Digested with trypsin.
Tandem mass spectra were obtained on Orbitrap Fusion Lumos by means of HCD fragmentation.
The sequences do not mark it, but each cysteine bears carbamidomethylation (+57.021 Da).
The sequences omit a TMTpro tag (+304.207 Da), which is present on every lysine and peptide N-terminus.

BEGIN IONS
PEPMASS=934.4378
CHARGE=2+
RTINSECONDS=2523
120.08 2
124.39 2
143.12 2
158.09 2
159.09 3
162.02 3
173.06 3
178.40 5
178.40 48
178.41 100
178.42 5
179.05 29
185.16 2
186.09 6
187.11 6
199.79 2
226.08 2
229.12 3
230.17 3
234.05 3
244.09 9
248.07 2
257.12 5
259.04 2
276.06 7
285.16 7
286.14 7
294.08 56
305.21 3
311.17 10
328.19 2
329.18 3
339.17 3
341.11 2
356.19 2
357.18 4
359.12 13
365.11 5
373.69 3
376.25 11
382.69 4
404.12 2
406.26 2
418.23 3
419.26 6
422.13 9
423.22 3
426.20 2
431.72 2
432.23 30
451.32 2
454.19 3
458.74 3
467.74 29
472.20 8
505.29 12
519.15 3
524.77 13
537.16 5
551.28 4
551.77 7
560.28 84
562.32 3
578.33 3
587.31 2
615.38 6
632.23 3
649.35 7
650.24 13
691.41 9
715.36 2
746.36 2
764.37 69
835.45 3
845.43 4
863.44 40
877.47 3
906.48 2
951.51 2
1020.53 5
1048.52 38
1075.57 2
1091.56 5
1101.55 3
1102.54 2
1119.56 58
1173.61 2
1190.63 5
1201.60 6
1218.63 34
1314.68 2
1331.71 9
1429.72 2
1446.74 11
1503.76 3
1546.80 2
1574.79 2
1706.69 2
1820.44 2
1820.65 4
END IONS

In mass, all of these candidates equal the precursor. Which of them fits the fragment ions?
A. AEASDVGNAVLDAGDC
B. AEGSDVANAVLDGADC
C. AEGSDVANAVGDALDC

AEGSDVANAVLDGADC, choice B. Per candidate, the matched b and y ions number 14 for A, 19 for B and 13 for C.

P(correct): 0.99
Peak labels: 158.09 internal-AN-CO | 173.06 internal-DG | 179.05 y1 | 186.09 internal-AN | 229.12 internal-LD | 244.09 internal-DGA | 257.12 internal-ANA | 276.06 y2-H2O | 285.16 internal-VAN | 286.14 internal-DVA | 294.08 y2 | 305.21 intact tag | 328.19 internal-VLD | 356.19 internal-VANA | 357.18 internal-LDGA | 359.12 internal-DGAD | 365.11 y3 | 376.25 b1 | 404.12 y4-H2O | 422.13 y4 | 505.29 b2 | 519.15 y5-H2O | 537.16 y5 | 562.32 b3 | 632.23 y6-H2O | 649.35 b4 | 650.24 y6 | 746.36 b5-H2O | 764.37 b5 | 835.45 a6 | 845.43 b6-H2O | 863.44 b6 | 1020.53 a8 | 1048.52 b8 | 1091.56 a9 | 1101.55 b9-H2O | 1102.54 b9-NH3 | 1119.56 b9 | 1190.63 a10 | 1201.60 b10-NH3 | 1218.63 b10 | 1314.68 b11-NH3 | 1331.71 b11 | 1429.72 b12-NH3 | 1446.74 b12 | 1503.76 b13 | 1546.80 a14 | 1574.79 b14